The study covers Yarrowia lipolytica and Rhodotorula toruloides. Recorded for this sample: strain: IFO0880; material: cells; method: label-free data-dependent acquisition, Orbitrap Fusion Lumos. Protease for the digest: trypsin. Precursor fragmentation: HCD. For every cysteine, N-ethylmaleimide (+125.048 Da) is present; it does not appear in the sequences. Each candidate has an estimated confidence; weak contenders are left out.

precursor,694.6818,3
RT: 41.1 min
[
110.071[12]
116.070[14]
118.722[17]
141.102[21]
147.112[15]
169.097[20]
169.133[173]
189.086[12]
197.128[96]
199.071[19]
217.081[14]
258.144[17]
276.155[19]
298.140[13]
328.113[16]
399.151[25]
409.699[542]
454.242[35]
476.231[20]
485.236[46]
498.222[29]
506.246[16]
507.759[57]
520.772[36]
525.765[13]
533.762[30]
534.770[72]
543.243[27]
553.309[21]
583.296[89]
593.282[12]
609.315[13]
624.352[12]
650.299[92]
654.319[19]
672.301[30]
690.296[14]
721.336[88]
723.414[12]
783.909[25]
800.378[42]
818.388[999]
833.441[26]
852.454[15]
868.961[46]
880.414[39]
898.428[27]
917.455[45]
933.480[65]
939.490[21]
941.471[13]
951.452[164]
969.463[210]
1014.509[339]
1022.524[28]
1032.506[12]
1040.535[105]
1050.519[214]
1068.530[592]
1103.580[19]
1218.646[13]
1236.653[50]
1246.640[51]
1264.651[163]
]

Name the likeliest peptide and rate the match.
ESEAVRPEAVPVPAGSTEEK (very high, 99%)

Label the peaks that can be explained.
{"internal-PA-CO": 141.102, "y1": 147.112, "internal-PA": 169.097, "internal-VP-CO": 169.133, "a2": 189.086, "internal-VP": 197.128, "b2-H2O": 199.071, "b2": 217.081, "y2-H2O": 258.144, "y2": 276.155, "internal-PEA": 298.140, "b3-H2O": 328.113, "b4-H2O": 399.151, "y8++": 409.699, "internal-RPEA": 454.242, "b9-H2O++": 476.231, "b9++": 485.236, "b5-H2O": 498.222, "y4": 506.246, "y10++": 507.759, "b10-H2O++": 525.765, "b10++": 534.770, "internal-PAGSTE": 543.243, "b11++": 583.296, "y5": 593.282, "y6": 650.299, "b6-H2O": 654.319, "y7": 721.336, "y15++": 783.909, "y8-H2O": 800.378, "y8": 818.388, "y16++": 833.441, "y17++": 868.961, "b8-H2O": 880.414, "b8": 898.428, "y9": 917.455, "y18++": 933.480, "a9": 941.471, "b9-H2O": 951.452, "b9": 969.463, "y10": 1014.509, "a10": 1040.535, "b10-H2O": 1050.519, "b10": 1068.530, "a12": 1236.653, "b12-H2O": 1246.640, "b12": 1264.651}

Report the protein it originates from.
H/ACA ribonucleoprotein complex subunit CBF5 (Rt10032_c16g5668, A0A511KMS2, Rhodotorula toruloides), residues 420 to 439; the same sequence is also encoded elsewhere (other genes: 1).

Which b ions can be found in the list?
b2, b8, b9, b10, b11 and b12.